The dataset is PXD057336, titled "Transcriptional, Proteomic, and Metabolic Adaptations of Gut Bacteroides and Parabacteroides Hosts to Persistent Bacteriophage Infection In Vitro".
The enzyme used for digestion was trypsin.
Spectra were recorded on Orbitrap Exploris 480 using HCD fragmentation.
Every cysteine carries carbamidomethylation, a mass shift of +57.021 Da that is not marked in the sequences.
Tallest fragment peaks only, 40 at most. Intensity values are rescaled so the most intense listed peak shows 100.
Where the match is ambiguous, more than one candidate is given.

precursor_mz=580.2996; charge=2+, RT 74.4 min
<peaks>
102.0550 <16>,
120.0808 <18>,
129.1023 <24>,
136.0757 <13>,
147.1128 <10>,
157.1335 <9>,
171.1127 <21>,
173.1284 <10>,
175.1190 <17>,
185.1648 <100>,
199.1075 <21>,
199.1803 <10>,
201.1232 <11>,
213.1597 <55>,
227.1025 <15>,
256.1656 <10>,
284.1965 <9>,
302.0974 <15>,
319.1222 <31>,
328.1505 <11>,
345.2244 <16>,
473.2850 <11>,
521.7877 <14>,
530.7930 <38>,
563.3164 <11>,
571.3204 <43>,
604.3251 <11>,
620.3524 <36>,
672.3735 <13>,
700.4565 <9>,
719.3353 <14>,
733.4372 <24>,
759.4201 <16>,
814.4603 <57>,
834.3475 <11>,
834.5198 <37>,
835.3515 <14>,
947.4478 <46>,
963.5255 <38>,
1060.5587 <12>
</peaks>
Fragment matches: 147.1128: y1 +K, 719.3353: y6, 947.4478: y8 +LD, 213.1597: b2 +VL, 129.1023: y1-18, 185.1648: a2, 102.0550: Imm-E
Best match: VLLDAADWEK
Est. probability: 0.90
Theoretical neutral mass: 1158.5921 Da | Error: -6.4 ppm | Intensity explained: 30% | Cleavages seen: 3 of 9 | Stretches of unproven order: V1-L2, L3-D4, A5-E9